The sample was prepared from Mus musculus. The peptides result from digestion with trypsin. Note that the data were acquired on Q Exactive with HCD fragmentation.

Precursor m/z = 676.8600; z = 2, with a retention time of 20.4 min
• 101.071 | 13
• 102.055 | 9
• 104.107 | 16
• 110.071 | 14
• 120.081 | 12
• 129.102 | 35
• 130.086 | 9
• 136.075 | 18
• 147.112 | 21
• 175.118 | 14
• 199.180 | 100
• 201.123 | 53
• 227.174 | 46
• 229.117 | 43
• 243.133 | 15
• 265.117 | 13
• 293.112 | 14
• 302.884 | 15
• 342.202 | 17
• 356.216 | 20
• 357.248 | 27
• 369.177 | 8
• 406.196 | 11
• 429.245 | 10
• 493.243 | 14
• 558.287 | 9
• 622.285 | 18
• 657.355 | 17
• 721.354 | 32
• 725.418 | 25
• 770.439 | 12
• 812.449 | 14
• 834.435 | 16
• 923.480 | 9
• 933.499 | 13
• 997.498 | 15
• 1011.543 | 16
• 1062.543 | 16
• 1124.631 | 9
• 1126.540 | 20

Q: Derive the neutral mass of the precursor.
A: In daltons, 1351.705, from (m/z − 1.00728) × 2.

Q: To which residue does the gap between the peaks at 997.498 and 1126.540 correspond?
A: The gap equals 129.042 and corresponds to glutamine (Q) with deamidation, which has a residue mass of 129.043.

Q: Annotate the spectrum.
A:
| m/z | ion |
|---|---|
| 199.180 | a2+ |
| 201.123 | y2-NH3+ |
| 227.174 | b2+ |
| 229.117 | int. VE |
| 129.102 | y1-H2O+ |
| 721.354 | y6+ |
| 147.112 | y1+ |
| 356.216 | b3+ |
| 1126.540 | y9+ |
| 136.075 | imm Y |
| 622.285 | y5+ |
| 657.355 | y6-CH4SO+ |
| 342.202 | int. IVE |
| 1062.543 | y9-CH4SO+ |
| 834.435 | y7+ |
| 243.133 | int. IQ(deam) |
| 997.498 | y8+ |
| 293.112 | int. Q(deam)Y |
| 493.243 | y4+ |
| 933.499 | y8-CH4SO+ |
| 101.071 | imm Q |
| 265.117 | int. Q(deam)Y-CO |
| 770.439 | y7-CH4SO+ |
| 406.196 | int. IQ(deam)Y |
| 429.245 | y4-CH4SO+ |
| 102.055 | imm E |
| 130.086 | y1-NH3+ |
| 558.287 | y5-CH4SO+ |

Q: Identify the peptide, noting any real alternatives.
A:
  IIQ(deam)YIVEM(ox)QAK - 0.99